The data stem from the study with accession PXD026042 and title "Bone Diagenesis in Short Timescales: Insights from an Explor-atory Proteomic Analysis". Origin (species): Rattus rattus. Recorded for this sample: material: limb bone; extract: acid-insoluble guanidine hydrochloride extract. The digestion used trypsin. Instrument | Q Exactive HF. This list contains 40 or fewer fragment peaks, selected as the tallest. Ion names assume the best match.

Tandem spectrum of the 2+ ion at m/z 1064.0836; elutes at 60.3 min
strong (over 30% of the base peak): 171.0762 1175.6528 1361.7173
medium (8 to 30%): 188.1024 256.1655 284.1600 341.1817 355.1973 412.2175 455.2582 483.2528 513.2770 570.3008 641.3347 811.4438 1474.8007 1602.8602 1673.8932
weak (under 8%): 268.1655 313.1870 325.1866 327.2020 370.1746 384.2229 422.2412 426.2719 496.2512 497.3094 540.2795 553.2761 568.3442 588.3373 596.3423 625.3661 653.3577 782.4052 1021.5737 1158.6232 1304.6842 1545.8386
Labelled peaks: y5 = 513.2770, y6 +G = 570.3008, y7 +A = 641.3347, y9 +GI = 811.4438, y11 +PL = 1021.5737, y13 +PG = 1175.6528, y14 +E = 1304.6842, y15 +G = 1361.7173, y16 +L = 1474.8007, y17 +A = 1545.8386, y18 +G = 1602.8602, y19 +A = 1673.8932, b3 +GLP(ox) = 284.1600, b4 +G = 341.1817, b8 = 653.3577, y5-NH3 = 496.2512, y6-NH3 = 553.2761, y13-NH3 = 1158.6232, a3 = 256.1655, a4 = 313.1870, a8 = 625.3661, P(ox)G internal = 171.0762, GPL internal = 268.1655, GPLG internal = 325.1866, P(ox)GIA internal = 355.1973, P(ox)GIAG internal = 412.2175, PGPLG internal = 422.2412, P(ox)GIAGA internal = 483.2528
Candidates, best first:
- GLP(ox)GIAGALGEPGPLGIAGPP(ox)GAR [0.65]
Precursor neutral mass: 2126.153 Da